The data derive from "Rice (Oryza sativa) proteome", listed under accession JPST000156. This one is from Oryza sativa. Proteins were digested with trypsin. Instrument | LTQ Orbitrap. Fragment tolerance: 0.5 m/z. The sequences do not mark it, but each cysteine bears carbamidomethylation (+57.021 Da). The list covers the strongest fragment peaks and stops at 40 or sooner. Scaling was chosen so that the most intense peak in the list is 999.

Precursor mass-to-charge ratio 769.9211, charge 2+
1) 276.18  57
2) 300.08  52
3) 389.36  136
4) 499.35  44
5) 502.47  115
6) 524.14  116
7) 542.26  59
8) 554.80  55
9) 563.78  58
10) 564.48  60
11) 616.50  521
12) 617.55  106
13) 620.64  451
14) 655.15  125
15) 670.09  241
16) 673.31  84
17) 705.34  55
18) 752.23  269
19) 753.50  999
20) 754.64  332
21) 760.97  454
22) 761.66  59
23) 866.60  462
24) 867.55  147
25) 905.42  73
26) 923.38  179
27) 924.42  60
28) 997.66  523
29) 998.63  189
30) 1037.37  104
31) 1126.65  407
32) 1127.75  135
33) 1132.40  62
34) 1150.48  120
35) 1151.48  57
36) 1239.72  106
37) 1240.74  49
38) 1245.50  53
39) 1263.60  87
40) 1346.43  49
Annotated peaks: y6 at 753.50, y8 at 997.66, y5 at 616.50, y7 at 866.60, precursor-H2O 2+ at 760.97, y10 2+ at 620.64, y9 at 1126.65, y6 isotope at 754.64, y11 2+ at 670.09, y8 isotope at 998.63, b8 at 923.38, y7 isotope at 867.55, y3 at 389.36, y9 isotope at 1127.75, b10 at 1150.48, b5-H2O at 524.14, y4 at 502.47, y5 isotope at 617.55, y10 at 1239.72, b9 at 1037.37, b11 at 1263.60, b6 at 673.31, b8-H2O at 905.42, b8 isotope at 924.42, b5 at 542.26, y9 2+ at 563.78, y2 at 276.18, b10 isotope at 1151.48, y12 2+ at 705.34, y9-H2O 2+ at 554.80, b3 at 300.08, y10 isotope at 1240.74, y8 2+ at 499.35
ID: EAVLEMLHNILTR
Conf.: 99%
Runners-up: none
Mods: none
Molecular formula: C67H115N19O20S
Mass error: -0.7 ppm
Intensity explained: 91%
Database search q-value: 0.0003
From protein: Uncharacterized protein (OsJ_02376, B9EXR6)
Position in protein: 1940-1952
Organism: Oryza sativa
Precursor neutral mass: 1537.828 Da
Order not fixed by the main ion series: T12-R13